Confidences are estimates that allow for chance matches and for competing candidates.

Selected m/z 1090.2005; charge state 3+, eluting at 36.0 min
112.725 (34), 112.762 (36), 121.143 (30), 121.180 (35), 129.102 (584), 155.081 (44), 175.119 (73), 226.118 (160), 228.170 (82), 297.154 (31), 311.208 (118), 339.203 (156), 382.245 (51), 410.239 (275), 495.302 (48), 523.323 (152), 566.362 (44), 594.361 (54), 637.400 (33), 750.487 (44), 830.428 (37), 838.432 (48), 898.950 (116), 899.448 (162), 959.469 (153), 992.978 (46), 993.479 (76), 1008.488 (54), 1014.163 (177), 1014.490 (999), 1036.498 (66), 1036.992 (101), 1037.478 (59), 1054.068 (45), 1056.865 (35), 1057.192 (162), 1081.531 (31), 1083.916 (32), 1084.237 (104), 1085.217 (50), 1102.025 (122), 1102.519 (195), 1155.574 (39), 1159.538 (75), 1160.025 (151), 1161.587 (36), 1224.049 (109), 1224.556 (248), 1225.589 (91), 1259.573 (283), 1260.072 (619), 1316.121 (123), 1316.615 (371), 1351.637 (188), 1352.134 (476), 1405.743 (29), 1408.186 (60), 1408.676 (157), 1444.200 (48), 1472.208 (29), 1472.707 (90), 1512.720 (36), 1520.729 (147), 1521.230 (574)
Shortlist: unknown
Neutral mass: 3267.580 Da

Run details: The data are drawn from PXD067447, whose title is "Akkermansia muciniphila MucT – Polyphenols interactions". Sample: Akkermansia muciniphila ATCC BAA-835. Sample conditions: strain: MucT (ATCC BAA-835); material: cells; medium: basal medium; treatment: vehicle control; time: 21 h. Proteins were proteolysed with trypsin. Spectra were recorded on Orbitrap Exploris 480 using HCD fragmentation.